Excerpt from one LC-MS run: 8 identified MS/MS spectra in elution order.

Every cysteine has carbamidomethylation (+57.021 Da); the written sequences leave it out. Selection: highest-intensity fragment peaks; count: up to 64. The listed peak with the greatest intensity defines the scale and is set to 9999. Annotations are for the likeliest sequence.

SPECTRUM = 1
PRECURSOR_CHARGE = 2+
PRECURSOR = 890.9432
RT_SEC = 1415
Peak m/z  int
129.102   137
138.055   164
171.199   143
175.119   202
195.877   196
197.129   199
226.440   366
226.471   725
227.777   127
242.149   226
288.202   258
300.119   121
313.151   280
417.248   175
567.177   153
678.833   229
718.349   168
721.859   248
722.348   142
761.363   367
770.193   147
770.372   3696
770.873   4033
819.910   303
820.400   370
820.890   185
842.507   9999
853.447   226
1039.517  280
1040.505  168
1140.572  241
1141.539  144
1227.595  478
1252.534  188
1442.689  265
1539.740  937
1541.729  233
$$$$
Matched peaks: y15 2+ isotope at 770.873 | y15 2+ at 770.372 | y15 at 1539.740 | y11 at 1227.595 | y15-H2O 2+ at 761.363 | y16 2+ at 819.910 | y9 at 1039.517 | internal PSGA at 313.151 | y14 at 1442.689 | y2 at 288.202 | y10 at 1140.572 | y7 at 853.447 | b3 at 242.149 | y1 at 175.119 | y3 at 417.248
Assignment: AAVPSGASTGEHEAVELR
Match confidence: confident
Precursor mass error: -1.8 ppm; Explained intensity: 45%; Backbone bonds with an ion: 10 of 17; Order not fixed by the main ion series: S5-A7, G10-E11, H12-V15

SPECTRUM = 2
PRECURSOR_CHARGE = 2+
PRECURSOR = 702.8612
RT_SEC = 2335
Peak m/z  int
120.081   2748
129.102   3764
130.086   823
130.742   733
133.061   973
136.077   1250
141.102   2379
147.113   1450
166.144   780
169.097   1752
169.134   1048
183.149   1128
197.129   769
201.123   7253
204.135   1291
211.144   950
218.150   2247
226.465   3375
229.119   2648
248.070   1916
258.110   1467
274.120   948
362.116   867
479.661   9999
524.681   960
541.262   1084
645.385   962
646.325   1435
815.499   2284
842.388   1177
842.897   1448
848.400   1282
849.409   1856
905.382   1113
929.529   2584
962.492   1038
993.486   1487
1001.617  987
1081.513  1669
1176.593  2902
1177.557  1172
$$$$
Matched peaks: a2 at 201.123 | y1-H2O at 129.102 | y11 at 1176.593 | b2 at 229.119 | y9 at 929.529 | y8 at 815.499 | y2 at 218.150 | y1 at 147.113 | y6 at 645.385 | y1-NH3 at 130.086
Assignment: DISCNLGSLNIAK
Match confidence: confident
Precursor mass error: -0.0 ppm; Explained intensity: 35%; Backbone bonds with an ion: 6 of 12; Order not fixed by the main ion series: D1-I2, S3-C4, L6-G7, S8-I11

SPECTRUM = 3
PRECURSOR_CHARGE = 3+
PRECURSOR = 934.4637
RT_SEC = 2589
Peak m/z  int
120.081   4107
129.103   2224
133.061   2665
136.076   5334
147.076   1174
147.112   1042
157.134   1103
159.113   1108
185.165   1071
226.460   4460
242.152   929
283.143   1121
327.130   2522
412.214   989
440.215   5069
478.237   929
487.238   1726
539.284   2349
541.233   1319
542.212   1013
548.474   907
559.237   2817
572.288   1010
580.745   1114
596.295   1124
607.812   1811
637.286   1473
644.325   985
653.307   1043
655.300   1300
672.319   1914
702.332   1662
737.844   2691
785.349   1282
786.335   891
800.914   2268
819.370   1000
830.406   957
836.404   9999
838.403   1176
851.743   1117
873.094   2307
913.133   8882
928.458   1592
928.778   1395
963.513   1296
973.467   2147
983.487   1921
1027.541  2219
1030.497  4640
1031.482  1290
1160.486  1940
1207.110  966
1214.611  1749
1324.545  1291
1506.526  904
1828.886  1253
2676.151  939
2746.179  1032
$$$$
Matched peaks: y8 at 836.404 | precursor-CH4SO 3+ at 913.133 | b5-CH4SO at 440.215 | y10 at 1030.497 | immonium F at 120.081 | b15 2+ at 737.844 | y26 3+ at 873.094 | y21 2+ at 1027.541 | y9 at 973.467 | b20 2+ at 983.487 | y12 2+ at 607.812 | y12 at 1214.611 | y9 2+ at 487.238 | b14 2+ at 702.332 | precursor-H2O 3+ at 928.458 | precursor-NH3 3+ at 928.778 | y20 2+ at 963.513 | b19 at 1828.886 | a2 at 157.134 | y11 2+ at 572.288 | y8-NH3 at 819.370 | y24 2+ at 1207.110 | b3 at 242.152 | y9-H2O 2+ at 478.237
Assignment: ALGM[+15.9949]DEDKLNVSGGAIALGHPFGMTGAR
Match confidence: probable
Precursor mass error: +2.0 ppm; Explained intensity: 53%; Backbone bonds with an ion: 12 of 27; Order not fixed by the main ion series: A1-L2, D5-D7, L9-G14, P21-R28

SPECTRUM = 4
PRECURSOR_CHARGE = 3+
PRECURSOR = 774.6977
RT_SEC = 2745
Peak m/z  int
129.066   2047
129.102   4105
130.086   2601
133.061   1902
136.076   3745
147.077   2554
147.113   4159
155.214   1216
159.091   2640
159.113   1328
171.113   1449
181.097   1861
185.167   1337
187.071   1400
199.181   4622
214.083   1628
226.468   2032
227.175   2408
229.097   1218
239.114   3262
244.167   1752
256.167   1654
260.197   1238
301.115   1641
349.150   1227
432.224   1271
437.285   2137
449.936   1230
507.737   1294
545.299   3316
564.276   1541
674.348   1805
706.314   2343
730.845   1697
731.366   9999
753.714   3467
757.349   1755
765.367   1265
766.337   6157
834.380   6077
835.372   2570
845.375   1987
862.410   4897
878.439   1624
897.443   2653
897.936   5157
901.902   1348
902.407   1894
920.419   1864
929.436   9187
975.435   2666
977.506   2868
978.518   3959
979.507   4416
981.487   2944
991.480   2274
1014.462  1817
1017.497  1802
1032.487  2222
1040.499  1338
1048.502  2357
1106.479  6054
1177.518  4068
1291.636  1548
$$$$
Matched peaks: y6 at 731.366 | b8 at 834.380 | y9 at 1106.479 | y7 at 862.410 | y10 at 1177.518 | immonium Y at 136.076 | y4 at 545.299 | b7 at 706.314 | b10 at 1032.487 | y7-NH3 at 845.375 | b10-H2O at 1014.462 | y5 at 674.348 | y3 at 432.224 | internal GYQ at 349.150 | b2 at 229.097
Assignment: MPSAVGYQPTLADEMGELQER
Match confidence: confident
Precursor mass error: +1.9 ppm; Explained intensity: 30%; Backbone bonds with an ion: 11 of 20; Order not fixed by the main ion series: M1-P2, S3-Y7, P9-T10, D13-E14, Q19-R21

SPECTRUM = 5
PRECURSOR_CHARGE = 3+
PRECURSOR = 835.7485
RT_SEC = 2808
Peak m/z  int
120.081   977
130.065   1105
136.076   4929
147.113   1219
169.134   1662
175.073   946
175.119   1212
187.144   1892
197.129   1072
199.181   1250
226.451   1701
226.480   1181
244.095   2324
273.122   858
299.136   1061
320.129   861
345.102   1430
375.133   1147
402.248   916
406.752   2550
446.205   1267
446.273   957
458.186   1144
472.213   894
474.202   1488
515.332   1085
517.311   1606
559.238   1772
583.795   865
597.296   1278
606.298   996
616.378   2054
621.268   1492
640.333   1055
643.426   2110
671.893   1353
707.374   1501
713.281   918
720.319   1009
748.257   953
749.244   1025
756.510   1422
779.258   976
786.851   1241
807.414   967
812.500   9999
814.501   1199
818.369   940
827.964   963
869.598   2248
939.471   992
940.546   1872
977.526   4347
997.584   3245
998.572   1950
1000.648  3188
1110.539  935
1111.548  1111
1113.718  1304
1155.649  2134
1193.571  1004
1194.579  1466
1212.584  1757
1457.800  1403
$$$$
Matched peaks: y8 at 812.500 | y11 at 997.584 | y8 2+ at 406.752 | b3 at 244.095 | y13 at 1155.649 | y6 at 616.378 | y10 at 940.546 | y5 at 517.311 | b6 at 621.268 | b5 at 474.202 | a5 at 446.205 | y1 at 175.119 | b4 at 375.133 | immonium F at 120.081 | y19 2+ at 807.414 | y4 at 446.273
Assignment: GADMVFVTAGEGGGTGTGGAPVVASIAR
Match confidence: probable
Precursor mass error: -3.7 ppm; Explained intensity: 34%; Backbone bonds with an ion: 13 of 27; Order not fixed by the main ion series: G1-D3, V7-A9, G10-T15, G16-T17, G19-A20, P21-V22, S25-A27

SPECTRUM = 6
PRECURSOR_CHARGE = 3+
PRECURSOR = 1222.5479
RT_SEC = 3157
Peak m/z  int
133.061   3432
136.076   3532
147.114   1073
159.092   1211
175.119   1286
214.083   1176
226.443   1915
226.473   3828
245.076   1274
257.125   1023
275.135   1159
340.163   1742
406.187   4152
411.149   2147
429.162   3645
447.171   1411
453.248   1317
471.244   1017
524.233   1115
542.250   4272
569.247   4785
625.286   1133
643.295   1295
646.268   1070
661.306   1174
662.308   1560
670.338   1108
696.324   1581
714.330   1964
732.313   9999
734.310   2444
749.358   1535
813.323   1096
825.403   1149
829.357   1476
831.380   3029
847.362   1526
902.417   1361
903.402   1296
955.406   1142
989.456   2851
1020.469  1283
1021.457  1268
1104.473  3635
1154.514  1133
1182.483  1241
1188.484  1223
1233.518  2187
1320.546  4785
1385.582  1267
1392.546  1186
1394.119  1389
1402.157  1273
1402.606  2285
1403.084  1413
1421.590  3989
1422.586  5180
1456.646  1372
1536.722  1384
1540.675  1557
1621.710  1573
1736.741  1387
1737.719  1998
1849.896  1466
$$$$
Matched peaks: y5 at 732.313 | y12 isotope at 1422.586 | y4 at 569.247 | y11 at 1320.546 | y3 at 406.187 | y12 at 1421.590 | y9 at 1104.473 | immonium Y at 136.076 | y6 at 831.380 | y8 at 989.456 | y10 at 1233.518 | y14 at 1621.710 | b29-NH3 2+ at 1540.675 | y7 at 902.417 | y1 at 175.119
Assignment: SK[+42.0106]ATLTVDNSSSTAYM[+15.9949]ELSSLTSEDSAVYYCAR
Match confidence: probable
Precursor mass error: -4.8 ppm; Explained intensity: 41%; Backbone bonds with an ion: 12 of 32; Order not fixed by the main ion series: S1-S19, S20-L21, C31-A32

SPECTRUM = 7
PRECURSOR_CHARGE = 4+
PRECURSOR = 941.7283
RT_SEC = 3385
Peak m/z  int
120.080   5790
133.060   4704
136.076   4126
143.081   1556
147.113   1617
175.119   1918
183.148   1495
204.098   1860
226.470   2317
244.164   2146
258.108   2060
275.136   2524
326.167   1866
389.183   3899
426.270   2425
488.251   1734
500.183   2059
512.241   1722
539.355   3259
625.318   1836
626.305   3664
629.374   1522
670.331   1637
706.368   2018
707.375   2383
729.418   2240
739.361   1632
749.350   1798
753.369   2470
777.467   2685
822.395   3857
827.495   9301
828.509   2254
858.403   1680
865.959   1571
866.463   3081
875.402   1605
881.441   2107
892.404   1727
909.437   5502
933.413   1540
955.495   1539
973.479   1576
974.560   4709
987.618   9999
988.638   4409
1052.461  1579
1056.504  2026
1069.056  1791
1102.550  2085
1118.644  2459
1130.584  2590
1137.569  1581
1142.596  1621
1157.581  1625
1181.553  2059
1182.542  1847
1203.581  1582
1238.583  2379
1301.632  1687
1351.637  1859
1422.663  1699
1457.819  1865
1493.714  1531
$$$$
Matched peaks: y9 at 987.618 | immonium F at 120.080 | immonium Y at 136.076 | y16 2+ isotope at 866.463 | y7 at 777.467 | b7 at 753.369 | y10 at 1118.644 | b13 at 1238.583 | y13 2+ at 729.418 | b9 at 881.441 | b12 at 1181.553 | y1 at 175.119 | y13 at 1457.819 | b14 at 1351.637 | b6 at 625.318 | b5 at 512.241 | y16 2+ at 865.959
Assignment: ADPLDLQGAGDQGLMFGYAIGDTPELMPLPIALAHR
Match confidence: probable
Precursor mass error: +2.4 ppm; Explained intensity: 31%; Backbone bonds with an ion: 13 of 35; Order not fixed by the main ion series: A1-D5, G8-A9, G10-Q12, M15-I20, G21-T23, P24-L26, P28-L29, P30-H35

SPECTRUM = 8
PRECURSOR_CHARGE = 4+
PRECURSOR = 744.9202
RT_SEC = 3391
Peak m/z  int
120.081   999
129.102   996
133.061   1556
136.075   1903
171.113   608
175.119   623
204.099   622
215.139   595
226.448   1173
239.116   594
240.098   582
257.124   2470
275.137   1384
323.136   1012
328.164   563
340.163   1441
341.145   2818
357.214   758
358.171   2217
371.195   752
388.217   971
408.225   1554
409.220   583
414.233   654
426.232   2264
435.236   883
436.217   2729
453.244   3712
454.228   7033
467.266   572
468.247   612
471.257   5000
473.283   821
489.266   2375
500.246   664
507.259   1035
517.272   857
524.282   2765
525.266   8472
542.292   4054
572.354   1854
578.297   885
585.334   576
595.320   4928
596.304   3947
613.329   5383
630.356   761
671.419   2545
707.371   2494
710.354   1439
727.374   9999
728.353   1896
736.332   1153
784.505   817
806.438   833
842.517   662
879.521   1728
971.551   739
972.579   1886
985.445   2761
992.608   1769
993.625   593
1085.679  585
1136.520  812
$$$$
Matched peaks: y6 at 671.419 | y9 at 972.579 | y5 at 572.354 | b10 at 992.608 | b9 at 879.521 | y4 at 473.283 | y7 at 784.505 | b4 at 371.195 | y1 at 175.119 | b2 at 171.113 | y10 at 1085.679
Assignment: VAEAGKPLLIVAEDVEGEALSTLVVNAIR
Match confidence: probable
Precursor mass error: -0.9 ppm; Explained intensity: 11%; Backbone bonds with an ion: 11 of 28; Order not fixed by the main ion series: V1-A2, E3-A4, G5-L9, V11-A19, S21-T22, N26-I28

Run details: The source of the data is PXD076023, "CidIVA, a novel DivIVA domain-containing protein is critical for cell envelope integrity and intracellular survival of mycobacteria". The study examines the function of DivIVA-domain proteins of Mycobacterium smegmatis, here the interaction partners of Msm5083 in lipid biogenesis. Anti-FLAG immunoprecipitates from a strain expressing 3XFLAG-tagged Msm5083 and from a control strain carrying the empty 3XFLAG vector, both grown 12 h, were compared in four biological replicates each. Experimental condition: organism: Mycobacterium smegmatis; material: cell lysate immunoprecipitate; treatment: anti-FLAG pull-down; time: 12 h growth. Cleavage enzyme: trypsin. Acquisition: HCD on orbitrap.